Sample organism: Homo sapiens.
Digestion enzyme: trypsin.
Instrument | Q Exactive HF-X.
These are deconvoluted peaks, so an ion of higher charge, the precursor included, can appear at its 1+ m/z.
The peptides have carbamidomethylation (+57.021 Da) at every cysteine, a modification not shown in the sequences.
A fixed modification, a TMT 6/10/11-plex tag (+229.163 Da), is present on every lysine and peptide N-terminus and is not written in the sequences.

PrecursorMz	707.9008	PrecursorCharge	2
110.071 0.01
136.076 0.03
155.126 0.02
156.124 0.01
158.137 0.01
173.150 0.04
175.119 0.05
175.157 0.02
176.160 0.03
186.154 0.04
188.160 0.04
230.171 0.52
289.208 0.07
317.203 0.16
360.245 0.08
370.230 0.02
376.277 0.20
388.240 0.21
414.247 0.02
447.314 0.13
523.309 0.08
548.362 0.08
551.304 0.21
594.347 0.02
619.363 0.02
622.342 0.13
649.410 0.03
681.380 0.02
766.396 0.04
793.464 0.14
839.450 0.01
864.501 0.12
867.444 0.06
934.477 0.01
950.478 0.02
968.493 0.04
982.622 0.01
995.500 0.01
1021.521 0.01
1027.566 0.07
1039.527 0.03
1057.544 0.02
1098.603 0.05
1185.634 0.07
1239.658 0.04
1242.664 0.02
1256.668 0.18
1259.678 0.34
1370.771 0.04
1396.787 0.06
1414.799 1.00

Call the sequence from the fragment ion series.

Given a precursor m/z of 707.9008 and a charge of 2+, the neutral mass equals 1413.787 Da.

Reading from the C-terminal end, the y series starts at water plus a proton (19.018):
y1 376.277: +357.259 = K(+229.16)
y2 447.314: +71.037 = A
y3 548.362: +101.048 = T
y4 649.410: +101.048 = T
y6 793.464: +144.054 = maybe G + S; order not shown
y7 864.501: +71.037 = A
y8 1027.566: +163.065 = Y
y9 1098.603: +71.037 = A
Mass difference, last y ion to MH+: 316.19 = S with the terminal +229.16

Take a proton (1.007) as the start and read the b series from the N-terminus:
b1 317.203: +316.196 = S with the terminal +229.16
b2 388.240: +71.037 = A
b3 551.304: +163.064 = Y
b4 622.342: +71.038 = A
b6 766.396: +144.054 = maybe G + S; order not shown
b7 867.444: +101.048 = T
b8 968.493: +101.049 = T
b9 1039.527: +71.034 = A
The gap from the last b ion to the whole peptide (MH+, less water) is 357.26, which corresponds to K(+229.16)

What the steps support is SAYA{144.054}TTAK; they leave the rest open.

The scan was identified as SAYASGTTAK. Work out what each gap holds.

The gap of 144.054 is SG, calculated 144.053.
Whole peptide: calculated 1413.787 Da, measured 1413.787.

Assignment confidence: very high, 99%
Fragment annotation: 1414.80 -> precursor, 230.17 -> tag ion, 551.30 -> b3, 388.24 -> b2, 376.28 -> y1, 317.20 -> b1, 793.46 -> y6, 622.34 -> b4, 447.31 -> y2, 864.50 -> y7, 548.36 -> y3, 523.31 -> a3, 360.25 -> a2, 1027.57 -> y8, 289.21 -> a1, 867.44 -> b7, 1098.60 -> y9, 968.49 -> b8, 766.40 -> b6, 649.41 -> y4, 1039.53 -> b9, 136.08 -> imm Y, 594.35 -> a4, 370.23 -> b2-H2O, 950.48 -> b8-H2O, 1021.52 -> b9-H2O, 839.45 -> a7